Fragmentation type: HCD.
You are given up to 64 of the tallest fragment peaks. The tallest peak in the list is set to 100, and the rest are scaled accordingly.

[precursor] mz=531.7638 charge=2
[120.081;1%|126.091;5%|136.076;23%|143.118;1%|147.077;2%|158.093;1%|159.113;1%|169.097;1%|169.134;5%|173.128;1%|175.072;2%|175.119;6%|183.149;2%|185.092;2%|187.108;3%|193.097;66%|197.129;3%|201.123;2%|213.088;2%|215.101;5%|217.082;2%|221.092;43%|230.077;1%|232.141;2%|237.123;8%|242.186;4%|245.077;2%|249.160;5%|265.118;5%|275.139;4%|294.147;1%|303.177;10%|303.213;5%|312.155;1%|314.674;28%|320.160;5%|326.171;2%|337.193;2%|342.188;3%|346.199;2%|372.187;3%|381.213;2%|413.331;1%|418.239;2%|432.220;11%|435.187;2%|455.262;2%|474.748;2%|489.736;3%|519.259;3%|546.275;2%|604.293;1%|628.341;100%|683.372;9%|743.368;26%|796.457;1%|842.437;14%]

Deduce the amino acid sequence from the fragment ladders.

At charge 2+, a precursor m/z of 531.7638 gives a neutral mass of 1061.513 Da.

We read the y series from the C-terminus, starting from water plus a proton (19.018):
y1 175.119: +156.101 = R
y2 232.141: +57.022 = G
y3 303.177: +71.036 = A
y4 432.220: +129.043 = E
y6 628.341: +196.121 = a gap, perhaps P + V
y7 743.368: +115.027 = D
y8 842.437: +99.069 = V
Going from the last y ion to the whole peptide (MH+): 220.08 = a gap, perhaps G + Y

Reading from the N-terminal end, the b series starts at a proton (1.007):
b2 221.092: +220.085 = a gap, perhaps G + Y
b3 320.160: +99.068 = V
b4 435.187: +115.027 = D

These steps get as far as (220.085 Da)VD(196.121 Da)EAGR, leaving the gaps open.

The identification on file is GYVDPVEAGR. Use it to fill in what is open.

- GY: calculated 220.085, observed 220.085
- PV: calculated 196.121, observed 196.121
Peptide mass: 1061.514 Da (calculated).

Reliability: 99%
Fragment assignments: 136.076 [Y immonium]; 158.093 [y1-NH3]; 169.134 [internal-PV-CO]; 175.119 [y1]; 185.092 [internal-DP-CO]; 187.108 [internal-VD-CO]; 193.097 [a2]; 197.129 [internal-PV]; 213.088 [internal-DP]; 215.101 [internal-VD]; 221.092 [b2]; 232.141 [y2]; 303.177 [y3]; 312.155 [internal-VDP]; 314.674 [y6++]; 320.160 [b3]; 326.171 [internal-PVE]; 372.187 [y7++]; 432.220 [y4]; 435.187 [b4]; 628.341 [y6]; 743.368 [y7]; 842.437 [y8]